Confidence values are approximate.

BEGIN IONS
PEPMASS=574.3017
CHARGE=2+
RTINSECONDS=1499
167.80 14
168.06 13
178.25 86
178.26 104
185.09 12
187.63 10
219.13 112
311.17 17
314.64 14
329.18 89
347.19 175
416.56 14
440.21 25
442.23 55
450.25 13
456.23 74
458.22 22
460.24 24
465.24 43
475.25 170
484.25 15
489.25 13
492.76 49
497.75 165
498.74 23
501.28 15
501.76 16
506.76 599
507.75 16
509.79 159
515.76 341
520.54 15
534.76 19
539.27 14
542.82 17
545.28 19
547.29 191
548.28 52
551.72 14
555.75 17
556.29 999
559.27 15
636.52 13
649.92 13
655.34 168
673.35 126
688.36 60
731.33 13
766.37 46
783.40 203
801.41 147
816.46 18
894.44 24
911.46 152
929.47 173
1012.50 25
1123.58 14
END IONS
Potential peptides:
1) ETTKNVQQTV (0.99)
Molecular formula: C47H82N14O19
Intensity explained: 55%
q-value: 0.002
Protein match: Mediator of RNA polymerase II transcription subunit 6 (MED6, O75586)
Location: 224-233
Observed mass: 1146.589 Da
Fragment matches: {"y2": 219.13, "y3-H2O": 329.18, "y3": 347.19, "b4-H2O": 442.23, "y8-H2O(2+)": 450.25, "b8-H2O(2+)": 456.23, "y4-NH3": 458.22, "b4": 460.24, "b8(2+)": 465.24, "y4": 475.25, "b9-H2O(2+)": 506.76, "b9(2+)": 515.76, "b6-H2O": 655.34, "b6": 673.35, "y6": 688.36, "b7-H2O": 783.40, "b7": 801.41, "y7": 816.46, "b8-H2O": 911.46, "b8": 929.47, "b9-H2O": 1012.50}

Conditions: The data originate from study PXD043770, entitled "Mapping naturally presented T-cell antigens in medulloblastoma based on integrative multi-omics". The sample was prepared from Homo sapiens. Experimental condition: material: brain tumor tissue; clinical group: medulloblastoma; extract: HLA class I immunoprecipitation (W6/32). The peptides were not produced by a protease digestion step. Tandem mass spectra were obtained on Orbitrap Fusion Lumos by means of CID fragmentation.